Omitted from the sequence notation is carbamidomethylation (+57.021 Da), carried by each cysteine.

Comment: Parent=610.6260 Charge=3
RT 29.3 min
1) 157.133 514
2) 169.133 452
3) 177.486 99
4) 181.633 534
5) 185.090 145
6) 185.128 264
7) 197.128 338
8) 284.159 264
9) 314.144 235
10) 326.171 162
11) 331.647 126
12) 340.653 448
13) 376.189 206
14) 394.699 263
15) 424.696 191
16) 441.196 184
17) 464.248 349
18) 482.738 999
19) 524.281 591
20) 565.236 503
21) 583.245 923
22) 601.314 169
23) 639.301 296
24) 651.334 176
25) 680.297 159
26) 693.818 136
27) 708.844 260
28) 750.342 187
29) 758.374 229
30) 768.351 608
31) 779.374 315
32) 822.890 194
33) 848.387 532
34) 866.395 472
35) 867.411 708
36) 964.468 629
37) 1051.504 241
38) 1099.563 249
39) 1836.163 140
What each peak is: 314.144 = y3, 524.281 = y5, 639.301 = y6, 768.351 = y7, 867.411 = y8, 964.468 = y9, 482.738 = y9(2+), 1051.504 = y10, 583.245 = b6, 680.297 = b7, 340.653 = b7(2+), 779.374 = b8, 866.395 = b9, 750.342 = y7-H2O, 565.236 = b6-H2O, 331.647 = b7-H2O(2+), 848.387 = b9-H2O, 424.696 = b9-H2O(2+), 169.133 = int PV-CO, 185.090 = int SP, 197.128 = int PV, 284.159 = int PVS, 326.171 = int PVE, 441.196 = int PVED, 651.334 = int PVEDPL
Top hit: SGHETAPVSPVEDPLHAS
Probability correct: 0.99
Modified residues: none; Chemical formula: C78H120N22O29; Calculated mass: 1828.8592 Da; Precursor mass error: -1.6 ppm; Share of listed intensity explained: 73%; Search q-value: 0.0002; Species: Saccharomyces cerevisiae; Precursor neutral mass: 1828.856 Da

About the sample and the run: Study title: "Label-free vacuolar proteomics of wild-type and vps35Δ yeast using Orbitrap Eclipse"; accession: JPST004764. The sample was sourced from Saccharomyces cerevisiae. Vacuole isolation from stationary-phase cells; digestion with the Preomics iST kit; label-free DDA on an Orbitrap Eclipse with FAIMS (-45/-65 V); Proteome Discoverer search against UniProt yeast, 1% FDR. Peptides were generated by digestion with trypsin. Spectra were acquired by HCD fragmentation; the instrument was Orbitrap Eclipse.